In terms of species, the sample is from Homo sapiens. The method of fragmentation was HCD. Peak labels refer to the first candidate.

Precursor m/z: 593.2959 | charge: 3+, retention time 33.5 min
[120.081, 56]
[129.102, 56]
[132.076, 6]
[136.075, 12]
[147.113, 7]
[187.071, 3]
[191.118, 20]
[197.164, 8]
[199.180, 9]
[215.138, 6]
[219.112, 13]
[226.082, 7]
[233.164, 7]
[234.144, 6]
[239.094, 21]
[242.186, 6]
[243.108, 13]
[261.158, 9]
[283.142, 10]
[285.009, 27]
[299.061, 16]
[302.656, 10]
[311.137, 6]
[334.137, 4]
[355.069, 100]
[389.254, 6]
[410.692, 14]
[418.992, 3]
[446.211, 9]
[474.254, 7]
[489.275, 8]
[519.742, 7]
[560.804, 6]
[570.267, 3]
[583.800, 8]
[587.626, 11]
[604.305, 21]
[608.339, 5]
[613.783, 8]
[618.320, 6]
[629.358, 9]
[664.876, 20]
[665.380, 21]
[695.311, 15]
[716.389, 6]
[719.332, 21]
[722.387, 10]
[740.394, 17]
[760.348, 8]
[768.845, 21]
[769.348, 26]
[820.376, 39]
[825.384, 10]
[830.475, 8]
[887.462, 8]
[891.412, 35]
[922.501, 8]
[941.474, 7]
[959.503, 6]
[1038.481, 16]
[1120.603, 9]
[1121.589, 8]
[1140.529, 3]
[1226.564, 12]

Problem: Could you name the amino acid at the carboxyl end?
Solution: Glycine, written G.

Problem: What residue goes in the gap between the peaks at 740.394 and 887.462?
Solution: Measured gap 147.068 versus residue mass 147.068: a match to phenylalanine (F).

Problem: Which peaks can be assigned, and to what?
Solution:
y4+: 489.275
y5+ +D: 604.305
y5++: 302.656
y6+ +D: 719.332
y7+ +T: 820.376
y7++: 410.692
y8+ +A: 891.412
y8++: 446.211
y9+ +F: 1038.481
y9++: 519.742
y10++ +T: 570.267
y11+ +S: 1226.564
y11++: 613.783
y12++ +Y: 695.311
y13++ +F: 768.845
y14++ +L: 825.384
b2+ +KL: 242.186
b3+ +F: 389.254
b6+ +YST: 740.394
b7+ +F: 887.462
y2-H2O+: 187.071
b6-H2O+: 722.387
b8-NH3+: 941.474
internal FA-CO: 191.118
internal FA: 219.112
internal LF-CO: 233.164
internal LF: 261.158
internal FY-CO: 283.142
internal FY: 311.137
immonium F: 120.081
immonium Y: 136.075
y13++ 13C: 769.348

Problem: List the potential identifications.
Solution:
  KLFYSTFATDDRKEG (prob. 99%)

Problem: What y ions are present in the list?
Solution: y4, y5, y6, y7, y8, y9, y10, y11, y12, y13 and y14.

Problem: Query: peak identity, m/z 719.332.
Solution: m/z 719.332 = y6+; the last 6 residues (DDRKEG), charge 1+.

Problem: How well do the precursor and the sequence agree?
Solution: theoretical_mz=593.2967; error=-1.3 ppm.